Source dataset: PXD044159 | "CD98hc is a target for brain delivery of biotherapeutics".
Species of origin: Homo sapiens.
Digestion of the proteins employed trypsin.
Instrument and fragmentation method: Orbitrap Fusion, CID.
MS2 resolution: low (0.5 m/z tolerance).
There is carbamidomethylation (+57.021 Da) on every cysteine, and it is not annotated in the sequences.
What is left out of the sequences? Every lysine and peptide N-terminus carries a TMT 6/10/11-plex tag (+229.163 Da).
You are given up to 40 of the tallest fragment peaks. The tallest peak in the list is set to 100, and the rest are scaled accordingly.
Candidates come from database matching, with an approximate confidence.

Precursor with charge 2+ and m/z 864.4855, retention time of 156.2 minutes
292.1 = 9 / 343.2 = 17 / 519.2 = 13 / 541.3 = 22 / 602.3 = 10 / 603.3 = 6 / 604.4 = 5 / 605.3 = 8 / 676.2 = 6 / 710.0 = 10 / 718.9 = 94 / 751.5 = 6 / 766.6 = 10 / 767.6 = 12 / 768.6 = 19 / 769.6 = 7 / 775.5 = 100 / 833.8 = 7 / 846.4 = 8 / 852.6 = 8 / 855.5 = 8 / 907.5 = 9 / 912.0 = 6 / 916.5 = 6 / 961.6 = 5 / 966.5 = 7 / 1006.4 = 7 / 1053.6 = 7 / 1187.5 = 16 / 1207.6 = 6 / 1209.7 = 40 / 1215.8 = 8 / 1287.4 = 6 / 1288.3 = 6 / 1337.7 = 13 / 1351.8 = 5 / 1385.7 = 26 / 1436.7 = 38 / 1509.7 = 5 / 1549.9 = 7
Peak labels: {"292.1": "y2 +IC", "519.2": "y4 +QV", "1187.5": "y11", "1385.7": "y13 +PT", "343.2": "b1 +I", "541.3": "b3 +PT", "751.5": "b5 +PL", "966.5": "b7 +NT", "1053.6": "b8 +S", "1209.7": "b10 +GV", "1337.7": "b11 +Q", "1436.7": "b12 +V", "1549.9": "b13 +I", "846.4": "y8-17", "855.5": "parent-18^2"}
Best candidate: IPTPLNTSGVQVIC - 99%
Error: +4.3 ppm | Matched intensity: 39% | Cleavages seen: 9 of 13 | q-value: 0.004 | Precursor neutral mass: 1726.956 Da | Cleavage: one end was not made by the enzyme | Stretches of unproven order: P2-T3, P4-L5, N6-T7, G9-V10